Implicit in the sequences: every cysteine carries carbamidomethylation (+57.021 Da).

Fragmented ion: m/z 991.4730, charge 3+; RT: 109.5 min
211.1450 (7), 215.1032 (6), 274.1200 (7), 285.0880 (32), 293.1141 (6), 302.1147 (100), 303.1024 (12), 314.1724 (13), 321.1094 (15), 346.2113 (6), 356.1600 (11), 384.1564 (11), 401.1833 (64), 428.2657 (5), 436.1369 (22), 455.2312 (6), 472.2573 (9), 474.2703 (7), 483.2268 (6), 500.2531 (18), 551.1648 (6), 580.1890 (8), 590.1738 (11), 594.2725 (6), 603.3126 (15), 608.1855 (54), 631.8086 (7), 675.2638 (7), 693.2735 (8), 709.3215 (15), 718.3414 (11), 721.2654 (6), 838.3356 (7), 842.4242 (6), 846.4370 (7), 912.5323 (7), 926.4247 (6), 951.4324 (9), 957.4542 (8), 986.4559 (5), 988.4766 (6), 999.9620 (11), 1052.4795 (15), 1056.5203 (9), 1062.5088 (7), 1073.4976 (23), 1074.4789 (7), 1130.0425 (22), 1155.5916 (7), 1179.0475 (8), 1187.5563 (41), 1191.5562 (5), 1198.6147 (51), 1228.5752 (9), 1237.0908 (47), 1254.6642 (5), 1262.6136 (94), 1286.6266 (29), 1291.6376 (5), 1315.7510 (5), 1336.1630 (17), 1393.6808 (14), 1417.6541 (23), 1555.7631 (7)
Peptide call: WDVVVDLFFYRDPEESEKDEQQAK (confidence 99%)
Mods: none; Calculated mass: 2971.3876 Da; Intensity explained: 53%; Cleavages seen: 17 of 23; Protein: Small ribosomal subunit protein uS2 (692424, A0A8R2HRH4); Position in protein: 195-218; Protein's organism: Bombyx mori; Neutral mass: 2971.397 Da
Labelled peaks: 302.11: b2; 401.18: b3; 1237.09: y20++; 1187.56: y19++; 1286.63: y21++; 1073.50: y17++; 1417.65: y12; 1130.04: y18++; 500.25: b4; 1336.16: y22++; 709.32: y12++; 603.31: y5; 1393.68: y23++; 314.17: int. DVV; 999.96: y16++; 718.34: y6; 472.26: a4; 1228.58: y20-NH3++; 1179.05: y19-NH3++; 957.45: y8-H2O; 846.44: y7; 1062.51: y9; 274.12: a2; 1555.76: b12; 474.27: y4; 346.21: y3; 926.42: y15++; 215.10: int. DV; 1191.56: y10

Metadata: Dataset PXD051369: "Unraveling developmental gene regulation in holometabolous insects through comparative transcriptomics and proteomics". The sample was taken from Bombyx mori. Sample details: material: whole animal; time: pupa, day 3 post-pupation; stage: pupa. Cleavage enzyme: trypsin. Spectra from Orbitrap Exploris 480, fragmentation method HCD.